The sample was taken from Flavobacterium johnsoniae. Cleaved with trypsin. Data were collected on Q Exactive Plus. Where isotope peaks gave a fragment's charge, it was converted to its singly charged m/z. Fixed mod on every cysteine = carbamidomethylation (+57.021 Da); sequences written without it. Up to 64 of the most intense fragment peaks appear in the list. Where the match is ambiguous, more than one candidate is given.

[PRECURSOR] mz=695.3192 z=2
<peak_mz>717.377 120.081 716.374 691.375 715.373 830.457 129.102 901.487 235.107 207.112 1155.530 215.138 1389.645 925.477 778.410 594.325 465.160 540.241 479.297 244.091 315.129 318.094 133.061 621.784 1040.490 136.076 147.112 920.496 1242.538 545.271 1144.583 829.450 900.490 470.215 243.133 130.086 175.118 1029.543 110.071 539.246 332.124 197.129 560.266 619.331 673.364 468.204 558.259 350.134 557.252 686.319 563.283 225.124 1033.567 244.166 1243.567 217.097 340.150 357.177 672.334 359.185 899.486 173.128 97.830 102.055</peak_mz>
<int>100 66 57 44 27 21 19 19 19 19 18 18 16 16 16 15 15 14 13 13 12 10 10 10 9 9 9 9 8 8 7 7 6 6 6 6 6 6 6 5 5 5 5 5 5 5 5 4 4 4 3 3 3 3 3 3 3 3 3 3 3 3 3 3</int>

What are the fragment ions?
imm. F	120.081
y6+	691.375
y1-H2O+	129.102
b2+	235.107
a2+	207.112
y10+	1155.530
y8+	925.477
y7+	778.410
y5+	594.325
b4+	465.160
y4+	479.297
SDD internal	318.094
y11++	621.784
y1+	147.112
PN[Deamidated]GFK internal	545.271
y1-NH3+	130.086
b3-H2O+	332.124
b3+	350.134
parent-H2O++	686.319
b2-H2O+	217.097

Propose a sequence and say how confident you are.
FSDDFSPN[Deamidated]GFKK (prob. 0.99)